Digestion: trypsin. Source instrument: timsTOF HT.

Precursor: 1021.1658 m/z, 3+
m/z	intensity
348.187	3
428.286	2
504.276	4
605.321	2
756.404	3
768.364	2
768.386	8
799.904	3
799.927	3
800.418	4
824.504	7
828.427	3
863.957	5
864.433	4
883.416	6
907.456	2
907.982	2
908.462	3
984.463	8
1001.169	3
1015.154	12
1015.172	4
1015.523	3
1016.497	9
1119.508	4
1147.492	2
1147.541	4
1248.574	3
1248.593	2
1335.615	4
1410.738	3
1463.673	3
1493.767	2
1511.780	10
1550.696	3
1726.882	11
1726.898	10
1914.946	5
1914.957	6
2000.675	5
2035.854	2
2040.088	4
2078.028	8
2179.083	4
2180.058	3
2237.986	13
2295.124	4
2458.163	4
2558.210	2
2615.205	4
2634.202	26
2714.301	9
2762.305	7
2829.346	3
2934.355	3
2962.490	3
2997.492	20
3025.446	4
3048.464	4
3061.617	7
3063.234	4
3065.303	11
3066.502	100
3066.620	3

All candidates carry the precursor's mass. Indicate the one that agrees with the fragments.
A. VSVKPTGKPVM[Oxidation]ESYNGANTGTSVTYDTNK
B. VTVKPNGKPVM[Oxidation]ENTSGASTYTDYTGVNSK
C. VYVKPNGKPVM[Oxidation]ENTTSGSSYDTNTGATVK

VTVKPNGKPVM[Oxidation]ENTSGASTYTDYTGVNSK (B). Compare the matched b and y ions: 0 for A, 31 for B and 0 for C.

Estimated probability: 0.99
Ion assignments: 348.187 (y3+ +NSK), 504.276 (y5+ +GV), 605.321 (y6+ +T), 768.386 (y7+ +Y), 883.416 (y8+ +D), 984.463 (y9+ +T), 1147.541 (y10+ +Y), 1248.574 (y11+ +T), 1335.615 (y12+ +S), 1463.673 (y14+ +GA), 1550.696 (y15+ +S), 2237.986 (y21+), 1119.508 (y21++), 2634.202 (y25+), 2762.305 (y26+ +K), 428.286 (b4+), 824.504 (b8+), 1410.738 (b13+), 1511.780 (b14+ +T), 756.404 (b14++), 799.904 (b15++ +S), 828.427 (b16++ +G), 1726.882 (b17+ +A), 863.957 (b17++), 907.456 (b18++ +S), 1914.957 (b19+ +T), 2078.028 (b20+ +Y), 2179.083 (b21+ +T), 2558.210 (b24+ +DYT), 2615.205 (b25+ +G), 2714.301 (b26+ +V), 1493.767 (b14-H2O+), 1015.154 (parent-H2O+++)